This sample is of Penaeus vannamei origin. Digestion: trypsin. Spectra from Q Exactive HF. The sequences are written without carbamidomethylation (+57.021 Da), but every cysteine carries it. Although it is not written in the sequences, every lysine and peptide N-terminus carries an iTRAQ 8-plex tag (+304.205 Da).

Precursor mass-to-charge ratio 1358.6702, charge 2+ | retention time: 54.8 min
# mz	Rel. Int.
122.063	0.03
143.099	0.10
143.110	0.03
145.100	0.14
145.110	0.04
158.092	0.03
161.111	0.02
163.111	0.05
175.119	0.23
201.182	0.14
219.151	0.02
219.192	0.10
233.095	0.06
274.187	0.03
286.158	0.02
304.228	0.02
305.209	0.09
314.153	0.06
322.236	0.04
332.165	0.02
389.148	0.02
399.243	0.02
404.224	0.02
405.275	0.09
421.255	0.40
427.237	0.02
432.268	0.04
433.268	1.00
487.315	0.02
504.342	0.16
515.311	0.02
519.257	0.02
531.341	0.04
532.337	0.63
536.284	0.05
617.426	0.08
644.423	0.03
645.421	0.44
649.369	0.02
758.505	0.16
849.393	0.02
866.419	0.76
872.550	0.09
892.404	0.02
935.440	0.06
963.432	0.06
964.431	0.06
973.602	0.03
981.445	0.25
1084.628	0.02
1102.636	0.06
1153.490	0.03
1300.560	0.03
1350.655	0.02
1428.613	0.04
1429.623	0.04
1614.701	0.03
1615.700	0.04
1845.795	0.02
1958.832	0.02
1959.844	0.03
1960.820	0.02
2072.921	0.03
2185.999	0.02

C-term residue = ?
Arginine, i.e. R.

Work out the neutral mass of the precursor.
Evaluating 2 × (m/z − 1.00728) gives 2715.326 Da.

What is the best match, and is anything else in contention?
QVIINTEWGAFGDN[+0.9840]GCLDFVR
ID confidence: high

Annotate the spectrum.
175.12 = y1; 274.19 = y2; 421.26 = y3; 536.28 = y4; 649.37 = y5; 866.42 = y7; 981.45 = y8; 1153.49 = y10; 1300.56 = y11; 1428.61 = y13; 1614.70 = y14; 1958.83 = y17; 433.27 = b1; 532.34 = b2; 645.42 = b3; 758.51 = b4; 872.55 = b5; 973.60 = b6; 1102.64 = b7; 158.09 = y1-17; 404.22 = y3-17; 519.26 = y4-17; 849.39 = y7-17; 963.43 = y8-18; 964.43 = y8-17; 515.31 = b2-17; 1084.63 = b7-18; 405.28 = a1; 504.34 = a2; 617.43 = a3; 389.15 = internal CLD; 1429.62 = y13 13C; 1615.70 = y14 13C; 1959.84 = y17 13C

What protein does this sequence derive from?
Phosphotransferase (C7M84_004517, A0A423TKA2), residues 237 to 257.